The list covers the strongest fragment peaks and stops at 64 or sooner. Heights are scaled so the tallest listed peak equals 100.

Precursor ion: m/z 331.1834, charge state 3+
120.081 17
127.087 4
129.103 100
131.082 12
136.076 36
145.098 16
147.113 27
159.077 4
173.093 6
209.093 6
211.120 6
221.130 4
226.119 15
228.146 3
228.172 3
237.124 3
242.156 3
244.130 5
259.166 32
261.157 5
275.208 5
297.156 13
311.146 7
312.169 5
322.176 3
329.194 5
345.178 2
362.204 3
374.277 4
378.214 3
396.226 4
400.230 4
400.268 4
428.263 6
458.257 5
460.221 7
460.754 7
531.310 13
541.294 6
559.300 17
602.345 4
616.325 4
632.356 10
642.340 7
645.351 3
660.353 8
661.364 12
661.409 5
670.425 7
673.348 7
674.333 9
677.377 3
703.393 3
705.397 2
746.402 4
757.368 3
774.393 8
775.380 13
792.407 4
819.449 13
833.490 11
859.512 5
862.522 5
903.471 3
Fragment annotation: {"y1-H2O+": 129.103, "y2++": 131.082, "a2+": 145.098, "y1+": 147.113, "b2+": 173.093, "b3-H2O+": 226.119, "b3+": 244.130, "y2+": 261.157, "internal TAR": 329.194, "y3-NH3+": 345.178, "y3+": 362.204, "b4+": 400.230, "internal TARV": 428.263, "internal ARVM": 458.257, "y8++": 460.754, "y7+": 819.449, "y8-NH3+": 903.471}
Putative peptide: ATARVMTNK, probability 0.99
Modified residues: none
Chemical formula: C40H74N14O13S
Intensity explained: 40%
Bonds covered: 7 of 8
Observed mass: 990.528 Da

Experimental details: The sample material stems from Homo sapiens. Take into account that no protease digestion was applied to these peptides. Analysis was carried out on orbitrap.